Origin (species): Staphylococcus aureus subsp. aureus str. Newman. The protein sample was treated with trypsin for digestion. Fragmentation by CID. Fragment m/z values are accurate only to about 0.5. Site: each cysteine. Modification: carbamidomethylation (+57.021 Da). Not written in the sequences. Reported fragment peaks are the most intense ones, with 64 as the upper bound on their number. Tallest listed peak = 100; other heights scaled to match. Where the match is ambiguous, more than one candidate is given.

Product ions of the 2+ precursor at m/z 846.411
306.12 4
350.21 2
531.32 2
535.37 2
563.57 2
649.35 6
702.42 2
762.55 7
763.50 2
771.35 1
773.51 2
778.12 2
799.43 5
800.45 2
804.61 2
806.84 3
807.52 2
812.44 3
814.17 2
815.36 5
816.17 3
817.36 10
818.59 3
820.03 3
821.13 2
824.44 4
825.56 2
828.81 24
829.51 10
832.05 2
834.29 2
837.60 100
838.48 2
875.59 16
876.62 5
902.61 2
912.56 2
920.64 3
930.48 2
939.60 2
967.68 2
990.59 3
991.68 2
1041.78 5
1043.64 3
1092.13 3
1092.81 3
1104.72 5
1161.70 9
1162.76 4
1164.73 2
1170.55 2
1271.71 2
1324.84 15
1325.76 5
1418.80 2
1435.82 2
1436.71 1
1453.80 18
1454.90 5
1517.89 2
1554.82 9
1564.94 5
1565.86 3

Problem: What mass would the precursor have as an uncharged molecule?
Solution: With 1.00728 as the proton mass, (m/z − 1.00728) × 2 = 1690.807 Da.

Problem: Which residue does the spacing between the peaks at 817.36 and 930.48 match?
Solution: With a residue mass of 113.08, leucine or isoleucine (L/I) matches the gap of 113.12.

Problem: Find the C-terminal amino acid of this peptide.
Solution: Arginine [R].

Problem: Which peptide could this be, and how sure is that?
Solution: HTEYGNDLLNNFVR
Confidence: 99%

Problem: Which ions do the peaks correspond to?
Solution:
* 350.21 = b(3)-H2O
* 531.32 = b(4)
* 535.37 = y(4)
* 649.35 = y(5)
* 762.55 = y(6)
* 763.50 = y(6) 13C
* 778.12 = y(13)²⁺
* 799.43 = b(7)-H2O
* 817.36 = b(7)
* 837.60 = parent-H2O²⁺
* 875.59 = y(7)
* 876.62 = y(7) 13C
* 912.56 = b(8)-H2O
* 930.48 = b(8)
* 990.59 = y(8)
* 991.68 = y(8) 13C
* 1043.64 = b(9)
* 1104.72 = y(9)
* 1161.70 = y(10)
* 1162.76 = y(10) 13C
* 1271.71 = b(11)
* 1324.84 = y(11)
* 1325.76 = y(11) 13C
* 1418.80 = b(12)
* 1435.82 = y(12)-H2O
* 1453.80 = y(12)
* 1454.90 = y(12) 13C
* 1517.89 = b(13)
* 1554.82 = y(13)